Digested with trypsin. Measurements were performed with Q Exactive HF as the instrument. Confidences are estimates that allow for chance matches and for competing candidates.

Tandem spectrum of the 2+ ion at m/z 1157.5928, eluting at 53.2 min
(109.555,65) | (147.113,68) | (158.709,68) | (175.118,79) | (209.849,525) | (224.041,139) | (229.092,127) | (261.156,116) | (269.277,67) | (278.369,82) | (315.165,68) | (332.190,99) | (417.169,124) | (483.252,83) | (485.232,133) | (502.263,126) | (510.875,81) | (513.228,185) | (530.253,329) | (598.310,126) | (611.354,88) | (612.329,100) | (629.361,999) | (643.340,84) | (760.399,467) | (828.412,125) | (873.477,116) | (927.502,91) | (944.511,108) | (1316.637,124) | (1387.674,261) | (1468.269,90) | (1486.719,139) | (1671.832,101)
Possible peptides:
* STNNIINAVAADDAAIMPSIANK - 99%
PTMs: none | Monoisotopic mass: 2313.1635 Da | Mass error: +3.3 ppm
Annotation:
y1	147.11
int(NN)	229.09
y2	261.16
y3-NH3	315.17
y3	332.19
b4	417.17
int(PSIAN)	483.25
b5-NH3	513.23
b5	530.25
y6-H2O	611.35
y6-NH3	612.33
y6	629.36
b6	643.34
y7	760.40
b8	828.41
y8	873.48
b9	927.50
y9	944.51
y13	1316.64
y14	1387.67
y15	1486.72
y17	1671.83